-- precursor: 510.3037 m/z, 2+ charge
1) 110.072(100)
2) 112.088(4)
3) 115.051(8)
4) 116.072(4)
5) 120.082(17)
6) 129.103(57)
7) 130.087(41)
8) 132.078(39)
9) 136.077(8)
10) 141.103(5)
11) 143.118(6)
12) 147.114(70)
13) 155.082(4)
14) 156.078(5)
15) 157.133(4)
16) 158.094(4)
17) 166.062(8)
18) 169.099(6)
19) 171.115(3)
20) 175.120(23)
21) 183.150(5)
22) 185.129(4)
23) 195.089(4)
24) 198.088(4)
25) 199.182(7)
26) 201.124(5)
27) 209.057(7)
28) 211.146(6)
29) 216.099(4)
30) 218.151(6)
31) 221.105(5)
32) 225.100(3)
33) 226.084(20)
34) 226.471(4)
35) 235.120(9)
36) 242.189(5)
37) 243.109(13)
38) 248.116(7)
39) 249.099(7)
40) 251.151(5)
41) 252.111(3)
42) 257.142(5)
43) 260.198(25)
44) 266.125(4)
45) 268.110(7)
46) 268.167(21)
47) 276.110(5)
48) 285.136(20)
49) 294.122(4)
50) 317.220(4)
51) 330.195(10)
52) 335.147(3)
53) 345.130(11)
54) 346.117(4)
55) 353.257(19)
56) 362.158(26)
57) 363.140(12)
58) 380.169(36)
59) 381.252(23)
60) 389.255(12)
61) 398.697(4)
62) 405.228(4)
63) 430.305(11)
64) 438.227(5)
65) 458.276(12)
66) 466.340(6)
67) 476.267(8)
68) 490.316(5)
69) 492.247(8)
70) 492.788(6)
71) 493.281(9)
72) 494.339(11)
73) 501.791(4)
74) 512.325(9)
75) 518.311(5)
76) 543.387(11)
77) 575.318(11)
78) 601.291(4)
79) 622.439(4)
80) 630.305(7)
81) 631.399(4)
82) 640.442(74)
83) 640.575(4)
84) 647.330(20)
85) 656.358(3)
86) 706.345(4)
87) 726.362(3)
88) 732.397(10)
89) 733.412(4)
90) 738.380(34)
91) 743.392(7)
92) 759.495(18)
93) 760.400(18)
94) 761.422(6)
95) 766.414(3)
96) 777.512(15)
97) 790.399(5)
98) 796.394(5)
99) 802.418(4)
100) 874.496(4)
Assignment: NQHPLGILK (99%)
Calculated mass: 1018.5924 Da; Precursor error: +0.5 ppm; Explained intensity: 55%; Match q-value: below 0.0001; Precursor neutral mass: 1018.593 Da
Marked peaks:
y1 147.114
y2 260.198
y4 430.305
y5 543.387
y6 640.442
y7 2+ 389.255
b2 243.109
b3 380.169
b6 647.330
y1-H2O 129.103
y1-NH3 130.087
y2-H2O 242.189
b2-H2O 225.100
b2-NH3 226.084
b3-H2O 362.158
b3-NH3 363.140
b6-NH3 630.305
b7-NH3 743.392
p-NH3 2+ 501.791
int LG-CO 143.118
int LG 171.115
int PL-CO 183.150
int PL 211.146
int HP 235.120
int QH 266.125
int PLG 268.167
int PLGI 381.252
int HPLG 405.228
int QHPL 476.267
int PLGIL 494.339
immonium H 110.072

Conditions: Protease: trypsin. For these spectra the fragmentation method was HCD.